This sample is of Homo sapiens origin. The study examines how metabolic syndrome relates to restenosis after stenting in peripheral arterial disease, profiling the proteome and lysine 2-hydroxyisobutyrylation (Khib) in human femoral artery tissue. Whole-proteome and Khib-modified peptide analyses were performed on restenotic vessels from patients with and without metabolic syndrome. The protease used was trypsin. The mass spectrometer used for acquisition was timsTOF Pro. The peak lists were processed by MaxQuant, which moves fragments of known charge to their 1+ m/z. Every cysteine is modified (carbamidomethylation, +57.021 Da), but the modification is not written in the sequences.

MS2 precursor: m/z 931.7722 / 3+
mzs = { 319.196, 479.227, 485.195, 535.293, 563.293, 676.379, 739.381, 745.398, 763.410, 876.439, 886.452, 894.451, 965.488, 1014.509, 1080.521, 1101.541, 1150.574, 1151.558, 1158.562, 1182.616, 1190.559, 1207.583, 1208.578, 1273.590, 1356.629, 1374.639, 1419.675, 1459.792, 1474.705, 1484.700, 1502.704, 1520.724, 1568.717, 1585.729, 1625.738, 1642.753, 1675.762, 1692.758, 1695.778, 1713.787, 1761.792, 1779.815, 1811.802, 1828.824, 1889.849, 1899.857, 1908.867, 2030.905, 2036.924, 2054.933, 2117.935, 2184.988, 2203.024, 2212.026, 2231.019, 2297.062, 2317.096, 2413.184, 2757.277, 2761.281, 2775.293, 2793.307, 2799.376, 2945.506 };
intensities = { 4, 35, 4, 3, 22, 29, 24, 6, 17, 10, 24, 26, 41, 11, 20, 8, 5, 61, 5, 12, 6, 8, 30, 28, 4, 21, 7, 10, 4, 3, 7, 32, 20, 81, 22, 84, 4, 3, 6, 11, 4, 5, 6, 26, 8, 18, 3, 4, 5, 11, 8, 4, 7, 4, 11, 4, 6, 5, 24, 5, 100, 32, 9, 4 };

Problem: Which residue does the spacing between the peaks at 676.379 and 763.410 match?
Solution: A residue mass of 87.032, that of serine (S), matches the observed gap of 87.031.

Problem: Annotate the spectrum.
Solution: 319.196 -> y3; 479.227 -> y4; 739.381 -> y6; 886.452 -> y7; 1014.509 -> y8; 1101.541 -> y9; 1158.562 -> y10; 1273.590 -> y11; 1374.639 -> y12; 1585.729 -> y14; 1642.753 -> y15; 1713.787 -> y16; 1828.824 -> y17; 1899.857 -> y18; 2030.905 -> y19; 2117.935 -> y20; 2231.019 -> y21; 563.293 -> b6; 676.379 -> b7; 763.410 -> b8; 894.451 -> b9; 965.488 -> b10; 1080.521 -> b11; 1151.558 -> b12; 1208.578 -> b13; 1419.675 -> b15; 1520.724 -> b16; 1692.758 -> b18; 1779.815 -> b19; 2054.933 -> b21; 1356.629 -> y12-H2O; 1568.717 -> y14-NH3; 1625.738 -> y15-NH3; 1695.778 -> y16-H2O; 1811.802 -> y17-NH3; 745.398 -> b8-H2O; 876.439 -> b9-H2O; 1190.559 -> b13-H2O; 1502.704 -> b16-H2O; 1675.762 -> b18-NH3; 1761.792 -> b19-H2O; 1889.849 -> b20-H2O; 2036.924 -> b21-H2O; 2184.988 -> b22-NH3; 2297.062 -> b23-H2O; 2793.307 -> precursor

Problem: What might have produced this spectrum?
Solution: HTGPGILSMAN(deam)AGPNTN(deam)GSQFFICTAK, very high

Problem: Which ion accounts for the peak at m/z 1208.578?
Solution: It is b13 at m/z 1208.578: the first 13 residues (HTGPGILSMANAG), charge 1+.